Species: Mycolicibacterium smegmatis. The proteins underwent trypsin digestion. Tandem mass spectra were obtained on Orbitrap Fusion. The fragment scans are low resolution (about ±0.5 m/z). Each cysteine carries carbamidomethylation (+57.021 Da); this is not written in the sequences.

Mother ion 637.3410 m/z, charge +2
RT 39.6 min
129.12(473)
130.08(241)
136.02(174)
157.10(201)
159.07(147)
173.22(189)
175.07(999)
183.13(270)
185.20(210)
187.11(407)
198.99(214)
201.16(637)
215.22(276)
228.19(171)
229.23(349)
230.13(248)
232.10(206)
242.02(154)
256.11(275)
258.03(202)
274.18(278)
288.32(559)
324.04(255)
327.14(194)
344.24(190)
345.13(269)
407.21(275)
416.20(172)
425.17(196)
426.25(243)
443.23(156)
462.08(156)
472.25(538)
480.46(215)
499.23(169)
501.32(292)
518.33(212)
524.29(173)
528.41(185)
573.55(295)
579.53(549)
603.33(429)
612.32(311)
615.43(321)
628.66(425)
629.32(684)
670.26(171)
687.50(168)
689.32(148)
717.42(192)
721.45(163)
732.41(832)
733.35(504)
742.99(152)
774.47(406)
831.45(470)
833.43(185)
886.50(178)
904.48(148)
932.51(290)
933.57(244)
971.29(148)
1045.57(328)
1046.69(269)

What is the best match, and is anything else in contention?
EVLTVEGSVNAR
Est. probability: 0.99

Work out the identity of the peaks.
175.07 = y1, 603.33 = y6, 732.41 = y7, 831.45 = y8, 416.20 = y8++, 932.51 = y9, 1045.57 = y10, 229.23 = b2, 443.23 = b4, 157.10 = y1-H2O, 228.19 = y2-H2O, 425.17 = b4-H2O, 524.29 = b5-H2O, 201.16 = a2, 886.50 = a9, 628.66 = precursor-H2O++, 629.32 = precursor-NH3++, 733.35 = y7 M+1, 1046.69 = y10 M+1